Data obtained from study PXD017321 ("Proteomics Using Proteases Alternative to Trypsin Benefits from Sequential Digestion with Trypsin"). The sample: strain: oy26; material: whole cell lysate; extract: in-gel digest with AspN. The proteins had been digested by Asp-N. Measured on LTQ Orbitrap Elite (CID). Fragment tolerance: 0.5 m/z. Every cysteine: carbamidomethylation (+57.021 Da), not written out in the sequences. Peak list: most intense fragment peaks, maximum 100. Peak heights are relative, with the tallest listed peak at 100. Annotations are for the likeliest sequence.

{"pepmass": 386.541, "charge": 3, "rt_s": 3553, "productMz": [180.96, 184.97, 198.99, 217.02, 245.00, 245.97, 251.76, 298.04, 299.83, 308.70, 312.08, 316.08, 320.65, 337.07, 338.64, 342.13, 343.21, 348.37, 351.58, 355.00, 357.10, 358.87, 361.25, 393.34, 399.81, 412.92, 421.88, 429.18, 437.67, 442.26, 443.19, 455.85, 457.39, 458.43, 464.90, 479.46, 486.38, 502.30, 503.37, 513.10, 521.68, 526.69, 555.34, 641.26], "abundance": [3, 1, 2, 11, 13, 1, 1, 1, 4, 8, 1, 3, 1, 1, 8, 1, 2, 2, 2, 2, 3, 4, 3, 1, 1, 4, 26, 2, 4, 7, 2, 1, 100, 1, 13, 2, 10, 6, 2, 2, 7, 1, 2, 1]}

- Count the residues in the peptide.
  A total of 10 residues.

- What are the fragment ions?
  y4 442.26; y5++ 299.83; y7++ 421.88; y8++ 457.39; y9++ 521.68; b2 245.00; b3 316.08; b4 429.18; b6++ 358.87; a2 217.02; y4 isotope 443.19

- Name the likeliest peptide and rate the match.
  DEALMRPGRI, firm

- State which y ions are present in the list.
  y4, y5, y7, y8 and y9.

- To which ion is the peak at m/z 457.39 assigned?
  Identity of m/z 457.39: y8++ - the last 8 residues (ALMRPGRI), charge 2+.